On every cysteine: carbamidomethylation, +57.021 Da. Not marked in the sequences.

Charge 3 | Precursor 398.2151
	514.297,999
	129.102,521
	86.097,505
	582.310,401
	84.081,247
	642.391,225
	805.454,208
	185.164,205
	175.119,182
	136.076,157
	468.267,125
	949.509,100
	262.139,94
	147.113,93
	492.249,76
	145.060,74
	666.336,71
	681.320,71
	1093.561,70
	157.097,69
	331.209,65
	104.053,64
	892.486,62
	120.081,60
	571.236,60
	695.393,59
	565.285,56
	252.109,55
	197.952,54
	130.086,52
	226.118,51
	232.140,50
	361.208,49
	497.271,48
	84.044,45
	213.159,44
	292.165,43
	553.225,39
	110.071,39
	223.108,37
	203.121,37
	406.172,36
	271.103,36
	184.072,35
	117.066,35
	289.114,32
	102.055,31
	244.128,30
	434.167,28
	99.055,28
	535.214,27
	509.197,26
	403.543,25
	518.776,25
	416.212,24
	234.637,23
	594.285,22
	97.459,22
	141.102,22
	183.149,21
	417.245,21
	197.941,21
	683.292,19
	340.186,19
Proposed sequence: VGSGSYKPLER
How sure: 0.99
Runners-up: nothing close
Chemical formula: C52H85N15O17
Monoisotopic mass: 1191.6248 Da
Mass error: -1.1 ppm
Bonds covered: 9 of 10
Precursor neutral mass: 1191.623 Da
Residues the ladder does not order: L9-E10
Peak labels: 84.044 imm(E-H2O) | 84.081 imm(K-NH3) | 86.097 imm(L/I) | 102.055 imm(E) | 117.066 internal GS-CO | 129.102 a2 | 136.076 imm(Y) | 145.060 internal GS | 157.097 b2 | 175.119 y1 | 226.118 b3-H2O | 244.128 b3 | 289.114 internal GSGS | 292.165 internal YK | 340.186 internal PLE | 417.245 y3 | 497.271 y4-NH3 | 514.297 y4 | 518.776 y9 2+ | 642.391 y5 | 805.454 y6 | 892.486 y7 | 949.509 y8 | 1093.561 y10

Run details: The sample originates from Schistosoma mansoni. Proteins were cut into peptides with trypsin. Measurements were performed with Q Exactive HF as the instrument.